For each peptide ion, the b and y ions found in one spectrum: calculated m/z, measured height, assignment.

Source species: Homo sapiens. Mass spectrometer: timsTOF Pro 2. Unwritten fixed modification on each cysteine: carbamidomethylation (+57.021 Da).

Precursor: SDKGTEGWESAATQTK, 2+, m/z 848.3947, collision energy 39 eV
388.1827[83.54] (b4)
548.3038[91.75] (y5)
618.2729[68.99] (b6)
619.3409[25.95] (y6)
835.4156[83.54] (y8)
861.3737[70.26] (b8)
990.4163[65.82] (b9)
1078.5164[100.00] (y10)
1219.5226[6.33] (b12)
1365.6281[21.52] (y13)

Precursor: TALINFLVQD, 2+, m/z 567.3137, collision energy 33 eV
262.1034[81.40] (y2)
286.1761[100.00] (b3)
399.2602[61.52] (b4)
513.3031[6.41] (b5)
660.3715[67.97] (b6)
773.4556[76.27] (b7)

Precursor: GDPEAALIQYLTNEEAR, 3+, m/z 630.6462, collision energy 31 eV
246.1561[66.18] (y2)
375.1987[34.51] (y3)
399.1510[46.13] (b4)
416.7116[62.34] (y7++)
470.1881[47.55] (b5)
504.2412[60.95] (y4)
541.2253[55.99] (b6)
562.2726[49.30] (y9++)
618.2842[76.43] (y5)
654.3093[65.52] (b7)
719.3318[100.00] (y6)
767.3934[46.82] (b8)
832.4159[44.37] (y7)
859.4414[60.56] (y15++)
895.4520[37.33] (b9)
995.4792[57.05] (y8)
1058.5153[32.76] (b10)
1123.5378[52.81] (y9)
1236.6219[34.51] (y10)
1420.7430[25.71] (y12)

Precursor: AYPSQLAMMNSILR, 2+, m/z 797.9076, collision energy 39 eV
401.2871[59.67] (y3)
488.3191[34.40] (y4)
547.2511[37.65] (b5)
602.3621[70.41] (y5)
660.3351[36.01] (b6)
731.3723[73.63] (b7)
733.4025[43.02] (y6)
864.4430[36.01] (y7)
935.4801[67.19] (y8)
993.4532[100.00] (b9)
1048.5642[81.74] (y9)
1263.6548[79.05] (y11)

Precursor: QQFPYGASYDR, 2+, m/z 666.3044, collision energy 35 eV
257.1244[55.32] (b2)
404.1928[100.00] (b3)
453.2092[41.75] (y3)
540.2413[61.67] (y4)
611.2784[83.98] (y5)
668.2998[87.84] (y6)
831.3632[65.53] (y7)
879.3995[12.13] (b8)
928.4159[30.10] (y8)
1075.4844[42.72] (y9)

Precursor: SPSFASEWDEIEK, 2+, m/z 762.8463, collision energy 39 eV
389.2395[49.80] (y3)
419.1925[54.88] (b4)
490.2296[100.00] (b5)
518.2820[54.88] (y4)
577.2617[49.02] (b6)
633.3090[36.08] (y5)
706.3043[43.14] (b7)
819.3883[52.15] (y6)
892.3835[53.71] (b8)
948.4309[39.21] (y7)
1007.4105[28.25] (b9)
1035.4629[59.62] (y8)
1106.5000[41.97] (y9)
1253.5685[92.14] (y10)
1340.6005[46.26] (y11)
1378.5797[21.96] (b12)

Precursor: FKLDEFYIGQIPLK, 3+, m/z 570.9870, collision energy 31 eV
260.1969[52.49] (y2)
357.2496[51.56] (y3)
470.3337[62.35] (y4)
504.2816[70.85] (b4)
655.4138[100.00] (y6)
768.4978[54.69] (y7)
780.3926[45.29] (b6)

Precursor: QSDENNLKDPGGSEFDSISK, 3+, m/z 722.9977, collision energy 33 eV
347.2289[100.00] (y3)
485.2298[19.53] (y9++)
562.2669[80.08] (y11++)
619.7804[52.34] (y12++)
683.8279[50.78] (y13++)
696.3563[65.23] (y6)
740.3699[38.67] (y14++)
854.4128[47.66] (y16++)
912.4309[40.23] (y8)
918.9341[44.53] (y17++)
929.4323[51.17] (b8)
969.4524[15.23] (y9)
976.4476[47.27] (y18++)
1026.4739[43.36] (y10)
1123.5266[39.84] (y11)
1479.7325[41.02] (y14)

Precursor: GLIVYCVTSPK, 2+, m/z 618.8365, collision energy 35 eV
244.1656[39.45] (y2)
284.1969[100.00] (b3)
331.1976[29.44] (y3)
383.2653[24.17] (b4)
432.2453[34.16] (y4)
531.3137[28.61] (y5)
546.3286[61.96] (b5)
691.3444[31.93] (y6)
805.4277[35.55] (b7)
854.4077[85.01] (y7)
953.4761[32.23] (y8)
1066.5602[6.11] (y9)
1090.5602[18.33] (b10)

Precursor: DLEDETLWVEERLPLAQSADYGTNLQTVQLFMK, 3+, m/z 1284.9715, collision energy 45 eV
666.3643[79.39] (y5)
765.4327[59.57] (y6)
816.3622[100.00] (b7)
1019.5100[100.00] (b17++)
1113.0671[61.04] (y20++)
1379.7351[50.00] (y12)
1657.8254[35.30] (y14)

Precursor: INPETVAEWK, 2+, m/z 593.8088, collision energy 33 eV
228.1343[12.93] (b2)
325.1870[15.94] (b3)
333.1921[41.26] (y2)
454.2296[13.94] (b4)
462.2347[23.32] (y3)
533.2719[10.02] (y4)
555.2773[7.47] (b5)
632.3402[27.15] (y5)
654.3457[21.95] (b6)
725.3828[12.29] (b7)
733.3879[49.00] (y6)
854.4254[9.92] (b8)
862.4305[28.88] (y7)
959.4833[100.00] (y8)
1073.5262[9.01] (y9)

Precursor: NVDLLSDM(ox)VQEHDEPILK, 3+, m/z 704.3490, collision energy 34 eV
214.1186[28.88] (b2)
329.1456[66.89] (b3)
442.2296[65.48] (b4)
470.3337[100.00] (y4)
555.3137[50.34] (b5)
599.3763[41.19] (y5)
642.3457[36.62] (b6)
677.8372[39.09] (y11++)
714.4033[34.86] (y6)
735.3506[61.28] (y12++)
778.8667[76.07] (y13++)
835.4087[36.62] (y14++)
851.4622[79.25] (y7)
891.9507[41.89] (y15++)
949.4642[46.48] (y16++)
980.5048[28.88] (y8)
1108.5634[32.40] (y9)
1207.6317[19.36] (y10)

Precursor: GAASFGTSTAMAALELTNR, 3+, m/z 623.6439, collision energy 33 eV
287.1350[43.65] (b4)
373.2138[43.65] (y6++)
390.2096[41.14] (y3)
434.2034[37.65] (b5)
503.2936[57.86] (y4)
509.7711[56.84] (y9++)
592.2726[28.93] (b7)
632.3362[100.00] (y5)
718.3641[44.14] (y14++)
745.4203[28.17] (y6)
780.3522[50.63] (b9)
791.8983[28.69] (y15++)
816.4574[50.15] (y7)
835.4144[2.74] (y16++)
851.3894[29.69] (b10)
887.4945[23.44] (y8)
982.4299[40.89] (b11)
1018.5350[25.20] (y9)
1053.4669[45.63] (b12)
1089.5721[15.47] (y10)
1124.5040[22.94] (b13)
1190.6198[24.19] (y11)